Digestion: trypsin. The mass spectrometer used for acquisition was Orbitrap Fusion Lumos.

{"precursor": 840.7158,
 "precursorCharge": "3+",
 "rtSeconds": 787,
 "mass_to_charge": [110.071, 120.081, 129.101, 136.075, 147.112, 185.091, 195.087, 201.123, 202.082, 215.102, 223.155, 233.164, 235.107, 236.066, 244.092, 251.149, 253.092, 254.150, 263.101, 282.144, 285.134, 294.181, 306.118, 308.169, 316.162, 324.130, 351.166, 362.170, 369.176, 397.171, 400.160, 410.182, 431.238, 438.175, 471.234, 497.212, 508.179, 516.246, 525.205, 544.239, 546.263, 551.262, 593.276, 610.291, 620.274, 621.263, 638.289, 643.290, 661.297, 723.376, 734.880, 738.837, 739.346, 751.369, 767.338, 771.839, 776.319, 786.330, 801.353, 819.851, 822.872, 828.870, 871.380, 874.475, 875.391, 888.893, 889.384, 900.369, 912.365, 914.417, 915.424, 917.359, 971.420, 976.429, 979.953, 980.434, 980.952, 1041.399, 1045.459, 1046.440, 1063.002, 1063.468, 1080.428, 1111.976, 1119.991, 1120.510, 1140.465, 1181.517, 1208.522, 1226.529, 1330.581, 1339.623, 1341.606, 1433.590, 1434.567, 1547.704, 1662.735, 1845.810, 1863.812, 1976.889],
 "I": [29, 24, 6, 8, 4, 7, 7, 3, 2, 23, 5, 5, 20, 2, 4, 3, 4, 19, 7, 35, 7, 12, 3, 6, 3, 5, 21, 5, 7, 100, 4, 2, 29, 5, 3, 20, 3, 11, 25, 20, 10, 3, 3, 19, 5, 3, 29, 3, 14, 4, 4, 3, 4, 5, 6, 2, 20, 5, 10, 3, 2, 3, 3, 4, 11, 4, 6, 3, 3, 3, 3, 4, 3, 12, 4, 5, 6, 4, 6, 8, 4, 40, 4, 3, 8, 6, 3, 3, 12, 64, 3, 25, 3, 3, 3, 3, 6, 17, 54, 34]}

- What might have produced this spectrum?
  (-17.03)-QAVDFLSNEGHIYSTVDDDHFK
Match probability: 99%

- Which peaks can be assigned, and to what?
  - y1+, 147.112
- y2+, 294.181
- y3+, 431.238
- y4+, 546.263
- y5+, 661.297
- y6+, 776.319
- y7+, 875.391
- y8+, 976.429
- y9+, 1063.468
- y10+, 1226.529
- y11+, 1339.623
- y12++, 738.837
- y14+, 1662.735
- y15++, 888.893
- y16+, 1863.812
- y17+, 1976.889
- y19++, 1119.991
- b3+, 282.144
- b4+, 397.171
- b5+, 544.239
- b11+, 1181.517
- b19++, 1045.459
- y1-H2O+, 129.101
- y5-H2O+, 643.290
- y9-NH3+, 1046.440
- y10-H2O+, 1208.522
- y14-H2O++, 822.872
- y16-H2O+, 1845.810
- y17-H2O++, 979.953
- y17-NH3++, 980.434
- a3+, 254.150
- a4+, 369.176
- a5+, 516.246
- internal GH, 195.087
- internal LS, 201.123
- internal SN, 202.082
- internal VD, 215.102
- internal HI-CO, 223.155
- internal DF-CO, 235.107
- internal NE, 244.092
- internal HI, 251.149
- internal DH, 253.092
- internal DF, 263.101
- internal HF, 285.134
- internal EGH-H2O, 306.118
- internal GHI, 308.169
- internal EGH, 324.130
- internal VDF, 362.170
- internal DHF, 400.160
- internal NEGH, 438.175
- internal GHIY, 471.234
- Imm-H, 110.071
- Imm-F, 120.081
- Imm-Y, 136.075

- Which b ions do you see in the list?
  b3, b4, b5, b11 and b19.

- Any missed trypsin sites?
  No, none.